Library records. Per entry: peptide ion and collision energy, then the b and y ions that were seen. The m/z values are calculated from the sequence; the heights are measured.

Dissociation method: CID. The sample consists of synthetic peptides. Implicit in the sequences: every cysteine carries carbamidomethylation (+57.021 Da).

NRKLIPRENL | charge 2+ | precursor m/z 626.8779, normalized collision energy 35
(982.604, 1000) (y(8)+)
(504.309, 667) (b(8)++)
(561.331, 600) (b(9)++)
(439.788, 467) (b(7)++)
(512.330, 467) (b(4)+)
(854.509, 467) (y(7)+)
(271.151, 333) (b(2)+)
(741.425, 267) (y(6)+)
(399.246, 133) (b(3)+)
(569.856, 133) (y(9)++)
(531.289, 67) (y(4)+)

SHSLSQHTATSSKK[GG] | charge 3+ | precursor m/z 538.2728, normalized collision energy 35
(694.860, 1000) (y(12)++)
(439.709, 350) (b(8)++)
(225.098, 310) (b(2)+)
(735.400, 310) (y(6)+)
(664.362, 270) (y(5)+)
(475.228, 190) (b(9)++)
(425.214, 160) (b(4)+)
(389.251, 150) (y(2)+)
(676.831, 150) (b(13)++)
(836.447, 150) (y(7)+)
(594.802, 140) (y(10)++)
(651.344, 140) (y(11)++)
(487.257, 100) (y(8)++)
(563.315, 100) (y(4)+)
(261.156, 80) (y(1)+)
(312.130, 80) (b(3)+)
(512.246, 80) (b(5)+)
(640.305, 40) (b(6)+)
(195.129, 30) (y(2)++)
(418.727, 30) (y(7)++)
(476.283, 30) (y(3)+)
(551.286, 30) (y(9)++)
(777.364, 30) (b(7)+)
(569.268, 20) (b(11)++)
(973.506, 20) (y(8)+)
(282.161, 10) (y(4)++)
(332.685, 10) (y(5)++)
(612.784, 10) (b(12)++)
(949.449, 10) (b(9)+)

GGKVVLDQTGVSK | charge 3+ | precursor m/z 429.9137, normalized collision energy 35
(390.235, 1000) (y(4)+)
(441.282, 857) (b(5)+)
(399.229, 786) (b(8)++)
(491.282, 786) (y(5)+)
(335.200, 714) (b(7)++)
(449.753, 500) (b(9)++)
(554.366, 500) (b(6)+)
(367.688, 428) (y(7)++)
(277.687, 357) (b(6)++)
(619.341, 357) (y(6)+)
(310.174, 286) (y(6)++)
(669.393, 286) (b(7)+)
(234.145, 214) (y(2)+)
(571.314, 214) (b(12)++)
(734.368, 214) (y(7)+)
(243.145, 71) (b(3)+)
(246.145, 71) (y(5)++)
(342.214, 71) (b(4)+)
(424.230, 71) (y(8)++)
(478.264, 71) (b(10)++)
(527.798, 71) (b(11)++)
(587.346, 71) (y(11)++)

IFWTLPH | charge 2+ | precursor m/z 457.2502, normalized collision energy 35
(653.341, 1000) (y(5)+)
(261.160, 400) (b(2)+)
(467.261, 110) (y(4)+)
(366.214, 80) (y(3)+)
(447.239, 80) (b(3)+)
(253.130, 60) (y(2)+)
(327.174, 60) (y(5)++)
(400.708, 50) (y(6)++)
(548.287, 50) (b(4)+)
(234.134, 40) (y(4)++)
(800.409, 40) (y(6)+)
(661.371, 20) (b(5)+)
(156.077, 10) (y(1)+)

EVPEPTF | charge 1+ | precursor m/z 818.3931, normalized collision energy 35
(590.282, 1000) (y(5)+)
(364.187, 290) (y(3)+)
(455.214, 50) (b(4)+)
(653.314, 50) (b(6)+)

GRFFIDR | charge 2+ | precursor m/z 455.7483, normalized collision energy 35
(736.378, 1000) (b(6)+)
(175.119, 510) (y(1)+)
(697.367, 170) (y(5)+)
(550.298, 70) (y(4)+)
(621.351, 70) (b(5)+)
(403.230, 50) (y(3)+)
(214.130, 40) (b(2)+)
(427.238, 40) (y(6)++)
(290.146, 30) (y(2)+)
(508.267, 30) (b(4)+)
(349.187, 10) (y(5)++)
(361.198, 10) (b(3)+)

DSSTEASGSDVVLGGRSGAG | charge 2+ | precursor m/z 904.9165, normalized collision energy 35
(561.274, 1000) (y(7)+)
(674.358, 920) (y(8)+)
(773.426, 510) (y(9)+)
(867.400, 510) (b(19)++)
(1248.559, 410) (b(13)+)
(1135.475, 380) (b(12)+)
(1218.607, 340) (y(14)+)
(847.403, 330) (y(19)++)
(1131.575, 300) (y(13)+)
(1036.406, 230) (b(11)+)
(872.495, 220) (y(10)+)
(1289.644, 200) (y(15)+)
(504.252, 160) (y(6)+)
(831.882, 140) (b(18)++)
(803.371, 130) (b(17)++)
(987.522, 130) (y(11)+)
(1074.554, 110) (y(12)+)
(447.231, 90) (y(5)+)
(678.258, 80) (b(7)+)
(1305.580, 80) (b(14)+)
(1362.602, 80) (b(15)+)
(1518.703, 80) (b(16)+)
(591.226, 70) (b(6)+)
(645.326, 70) (y(15)++)
(822.311, 70) (b(9)+)
(937.338, 70) (b(10)+)
(1519.735, 70) (y(17)+)
(735.279, 50) (b(8)+)
(759.855, 50) (b(16)++)
(1418.687, 40) (y(16)+)
(520.189, 30) (b(5)+)
(291.130, 20) (y(4)+)
(494.265, 20) (y(11)++)
(709.847, 20) (y(16)++)
(436.751, 10) (y(10)++)

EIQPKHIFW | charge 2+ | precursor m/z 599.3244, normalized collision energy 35
(827.456, 1000) (y(6)+)
(497.279, 800) (b(8)++)
(352.166, 645) (y(2)+)
(846.483, 578) (b(7)+)
(205.097, 355) (y(1)+)
(993.552, 333) (b(8)+)
(478.261, 200) (y(7)++)
(371.193, 156) (b(3)+)
(534.803, 156) (y(8)++)
(243.134, 133) (b(2)+)
(367.203, 133) (b(6)++)
(423.745, 133) (b(7)++)
(414.232, 89) (y(6)++)
(730.404, 89) (y(5)+)
(733.399, 89) (b(6)+)
(955.515, 89) (y(7)+)
(465.250, 67) (y(3)+)
(468.245, 67) (b(4)+)
(1068.599, 22) (y(8)+)

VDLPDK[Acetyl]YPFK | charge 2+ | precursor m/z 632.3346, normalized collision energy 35
(936.483, 1000) (y(7)+)
(525.287, 720) (y(8)++)
(468.745, 490) (y(7)++)
(328.187, 140) (b(3)+)
(391.234, 120) (y(3)+)
(554.297, 100) (y(4)+)
(873.435, 80) (b(7)+)
(1049.567, 70) (y(8)+)
(710.372, 60) (b(6)+)
(839.430, 60) (y(6)+)
(724.403, 40) (y(5)+)
(215.103, 30) (b(2)+)
(540.266, 20) (b(5)+)
(1117.556, 20) (b(9)+)
(582.800, 10) (y(9)++)
(1164.594, 10) (y(9)+)

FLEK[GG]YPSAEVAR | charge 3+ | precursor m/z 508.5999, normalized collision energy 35
(365.198, 1000) (y(7)++)
(632.336, 970) (y(6)+)
(795.404, 480) (b(5)+)
(261.160, 390) (b(2)+)
(446.730, 390) (y(8)++)
(490.248, 390) (b(7)++)
(729.389, 260) (y(7)+)
(474.267, 210) (y(4)+)
(545.304, 200) (y(5)+)
(398.205, 180) (b(5)++)
(567.799, 180) (y(9)++)
(345.224, 130) (y(3)+)
(390.202, 110) (b(3)+)
(525.766, 100) (b(8)++)
(590.288, 90) (b(9)++)
(688.862, 90) (y(11)++)
(246.156, 50) (y(2)+)
(639.822, 50) (b(10)++)
(175.119, 30) (y(1)+)
(173.116, 20) (y(3)++)
(273.156, 20) (y(5)++)
(316.672, 20) (y(6)++)
(675.340, 20) (b(11)++)
(892.456, 20) (b(6)+)
(979.488, 10) (b(7)+)

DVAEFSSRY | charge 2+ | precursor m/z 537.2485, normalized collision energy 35
(892.416, 1000) (b(8)+)
(659.315, 960) (y(5)+)
(859.394, 770) (y(7)+)
(512.246, 590) (y(4)+)
(446.712, 550) (b(8)++)
(415.182, 440) (b(4)+)
(788.357, 410) (y(6)+)
(215.103, 330) (b(2)+)
(425.214, 280) (y(3)+)
(562.251, 280) (b(5)+)
(182.081, 270) (y(1)+)
(286.140, 220) (b(3)+)
(430.201, 220) (y(7)++)
(649.283, 150) (b(6)+)
(338.182, 80) (y(2)+)
(736.315, 30) (b(7)+)
(479.735, 10) (y(8)++)

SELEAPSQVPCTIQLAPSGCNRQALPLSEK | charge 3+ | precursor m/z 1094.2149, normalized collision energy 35
(1376.199, 1000) (y(25)++)
(1170.594, 620) (y(21)++)
(941.457, 240) (b(9)+)
(1220.128, 160) (y(22)++)
(1411.718, 150) (y(26)++)
(778.896, 130) (y(14)++)
(814.415, 70) (y(15)++)
(1327.673, 60) (y(24)++)
(934.986, 50) (y(17)++)
(1041.605, 50) (y(9)+)
(1354.660, 50) (b(25)++)
(1412.673, 50) (b(13)+)
(1476.239, 50) (y(27)++)
(991.528, 40) (y(18)++)
(530.246, 30) (b(5)+)
(573.324, 30) (y(5)+)
(842.389, 30) (b(8)+)
(1038.510, 30) (b(10)+)
(1042.052, 30) (y(19)++)
(1284.157, 30) (y(23)++)
(1298.118, 30) (b(24)++)
(1567.766, 30) (b(29)++)
(870.957, 20) (y(16)++)
(1122.067, 20) (y(20)++)
(1372.700, 20) (y(12)+)
(1459.732, 20) (y(13)+)
(1724.852, 20) (b(16)+)
(459.209, 10) (b(4)+)
(686.854, 10) (y(12)++)
(714.330, 10) (b(7)+)
(730.370, 10) (y(13)++)
(885.504, 10) (y(8)+)
(1262.600, 10) (b(23)++)
(1299.589, 10) (b(12)+)
(1403.187, 10) (b(26)++)
(1503.245, 10) (b(28)++)
(1653.815, 10) (b(15)+)